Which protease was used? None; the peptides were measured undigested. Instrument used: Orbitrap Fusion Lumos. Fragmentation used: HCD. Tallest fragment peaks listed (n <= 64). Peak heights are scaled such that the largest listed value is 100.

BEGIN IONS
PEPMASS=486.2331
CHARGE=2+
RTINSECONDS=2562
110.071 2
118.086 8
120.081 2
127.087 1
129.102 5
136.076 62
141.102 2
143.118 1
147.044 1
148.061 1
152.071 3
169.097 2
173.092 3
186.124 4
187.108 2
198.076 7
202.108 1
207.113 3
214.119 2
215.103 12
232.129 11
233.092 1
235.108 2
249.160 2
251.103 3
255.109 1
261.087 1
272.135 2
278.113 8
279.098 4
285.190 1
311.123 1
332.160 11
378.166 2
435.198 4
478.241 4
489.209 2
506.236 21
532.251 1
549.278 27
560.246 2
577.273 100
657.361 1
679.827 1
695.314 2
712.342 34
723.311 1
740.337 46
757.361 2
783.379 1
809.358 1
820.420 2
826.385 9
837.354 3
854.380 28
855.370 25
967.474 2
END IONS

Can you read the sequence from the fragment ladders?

The precursor, m/z 486.2331 with charge state 2+, has neutral mass 970.452 Da.

Start at 1.007 (a proton) and follow the b series from the N-terminus:
b2 272.135: +271.128 = perhaps D + R (order unknown)
b3 435.198: +163.063 = Y
b4 506.236: +71.038 = A
b5 577.273: +71.037 = A
b6 740.337: +163.064 = Y
b7 854.380: +114.043 = N
Taking water and the last b ion from MH+ leaves 99.07 = V

From these steps alone: (271.128 Da)YAAYNV.

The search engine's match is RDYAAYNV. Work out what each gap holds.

RD weighs 271.128, for the gap of 271.128.
Total: 970.451 Da calculated, 970.452 Da from the precursor.

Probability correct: 0.99
Identified fragments: 118.086 (y1), 136.076 (immonium Y), 207.113 (internal-YA-CO), 214.119 (y2-H2O), 215.103 (y2-NH3), 232.129 (y2), 235.108 (internal-YA), 251.103 (internal-DY-CO), 255.109 (b2-NH3), 272.135 (b2), 278.113 (internal-YN), 279.098 (internal-DY), 378.166 (y3-NH3), 435.198 (b3), 478.241 (a4), 489.209 (b4-NH3), 506.236 (b4), 549.278 (a5), 560.246 (b5-NH3), 577.273 (b5), 712.342 (a6), 723.311 (b6-NH3), 740.337 (b6), 826.385 (a7), 837.354 (b7-NH3), 854.380 (b7)